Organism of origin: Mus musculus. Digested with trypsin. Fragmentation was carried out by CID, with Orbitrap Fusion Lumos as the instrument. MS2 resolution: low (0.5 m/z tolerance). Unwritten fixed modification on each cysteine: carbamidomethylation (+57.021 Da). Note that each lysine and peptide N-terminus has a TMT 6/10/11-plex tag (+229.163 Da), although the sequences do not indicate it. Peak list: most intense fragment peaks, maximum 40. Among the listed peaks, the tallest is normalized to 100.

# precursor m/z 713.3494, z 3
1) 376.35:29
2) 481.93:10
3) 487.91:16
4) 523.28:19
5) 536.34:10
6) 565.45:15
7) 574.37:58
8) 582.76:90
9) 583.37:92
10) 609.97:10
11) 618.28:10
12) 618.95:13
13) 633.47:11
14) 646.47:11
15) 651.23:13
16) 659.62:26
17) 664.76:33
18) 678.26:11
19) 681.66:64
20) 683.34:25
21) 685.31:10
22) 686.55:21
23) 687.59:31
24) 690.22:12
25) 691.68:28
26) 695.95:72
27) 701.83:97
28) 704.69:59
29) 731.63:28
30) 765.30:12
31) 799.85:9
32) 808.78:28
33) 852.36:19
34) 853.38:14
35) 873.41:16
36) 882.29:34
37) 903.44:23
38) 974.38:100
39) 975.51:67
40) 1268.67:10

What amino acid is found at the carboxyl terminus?
Lysine, i.e. K.

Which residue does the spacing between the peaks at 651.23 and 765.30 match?
That is a gap of 114.07, so it matches asparagine (N) (residue mass 114.04).

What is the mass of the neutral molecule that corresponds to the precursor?
The m/z less the proton mass (1.00728), all multiplied by 3, is 2137.026 Da.

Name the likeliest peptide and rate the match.
NSGGWGDAPSQSNQM[Oxidation]K (confident, 99%)

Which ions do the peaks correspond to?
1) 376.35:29 [y1]
2) 481.93:10 [unassigned]
3) 487.91:16 [b8^2]
4) 523.28:19 [y2]
5) 536.34:10 [b9^2]
6) 565.45:15 [unassigned]
7) 574.37:58 [unassigned]
8) 582.76:90 [y8^2]
9) 583.37:92 [unassigned]
10) 609.97:10 [unassigned]
11) 618.28:10 [y9^2]
12) 618.95:13 [unassigned]
13) 633.47:11 [y3-H2O]
14) 646.47:11 [unassigned]
15) 651.23:13 [y3]
16) 659.62:26 [unassigned]
17) 664.76:33 [unassigned]
18) 678.26:11 [b12-H2O^2]
19) 681.66:64 [unassigned]
20) 683.34:25 [unassigned]
21) 685.31:10 [unassigned]
22) 686.55:21 [unassigned]
23) 687.59:31 [b12^2]
24) 690.22:12 [unassigned]
25) 691.68:28 [unassigned]
26) 695.95:72 [unassigned]
27) 701.83:97 [unassigned]
28) 704.69:59 [y11^2]
29) 731.63:28 [unassigned]
30) 765.30:12 [y4]
31) 799.85:9 [unassigned]
32) 808.78:28 [b14^2]
33) 852.36:19 [y5]
34) 853.38:14 [y5 M+1]
35) 873.41:16 [unassigned]
36) 882.29:34 [b15^2]
37) 903.44:23 [b7]
38) 974.38:100 [b8]
39) 975.51:67 [b8 M+1]
40) 1268.67:10 [unassigned]

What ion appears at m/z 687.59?
The peak at m/z 687.59 comes from b12^2, that is, the first 12 residues (NSGGWGDAPSQS), charge 2+.

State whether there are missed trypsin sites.
No site was missed.

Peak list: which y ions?
y1, y2, y3, y4, y5, y8, y9 and y11.